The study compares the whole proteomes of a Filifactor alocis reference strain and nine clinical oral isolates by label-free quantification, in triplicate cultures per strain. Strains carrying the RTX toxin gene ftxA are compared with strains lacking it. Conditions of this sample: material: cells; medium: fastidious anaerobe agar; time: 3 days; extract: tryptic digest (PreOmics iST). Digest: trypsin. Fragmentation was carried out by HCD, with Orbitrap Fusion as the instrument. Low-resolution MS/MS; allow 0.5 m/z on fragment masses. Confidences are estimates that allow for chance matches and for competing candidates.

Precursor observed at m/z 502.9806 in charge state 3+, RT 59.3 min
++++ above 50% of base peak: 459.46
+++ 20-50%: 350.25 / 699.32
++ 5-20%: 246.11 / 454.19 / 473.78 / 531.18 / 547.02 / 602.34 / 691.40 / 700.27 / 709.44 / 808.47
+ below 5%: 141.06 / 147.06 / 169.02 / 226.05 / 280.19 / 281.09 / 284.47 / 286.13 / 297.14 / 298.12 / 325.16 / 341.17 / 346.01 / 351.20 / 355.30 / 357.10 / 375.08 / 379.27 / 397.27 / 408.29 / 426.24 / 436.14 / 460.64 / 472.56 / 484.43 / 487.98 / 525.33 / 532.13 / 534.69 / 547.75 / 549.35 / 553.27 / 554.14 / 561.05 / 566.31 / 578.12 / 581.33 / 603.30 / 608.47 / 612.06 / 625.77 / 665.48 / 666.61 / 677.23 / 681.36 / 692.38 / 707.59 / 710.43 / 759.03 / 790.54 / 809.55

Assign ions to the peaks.
- 147.06: y1
- 246.11: y2
- 350.25: y7++
- 355.30: b7++
- 459.46: y14-H2O+++
- 531.18: y5
- 532.13: y5 M+1
- 602.34: y6
- 603.30: y6 M+1
- 691.40: b7-H2O
- 699.32: y7
- 700.27: y7 M+1
- 709.44: b7
- 710.43: b7 M+1
- 808.47: b8
- 809.55: b8 M+1

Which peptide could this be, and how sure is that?
IGLKPVTVPAGVEVK, 0.99

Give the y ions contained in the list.
y1, y2, y5, y6 and y7.

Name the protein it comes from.
Large ribosomal subunit protein uL6 (rplF, D6GQ57), residues 4 to 18.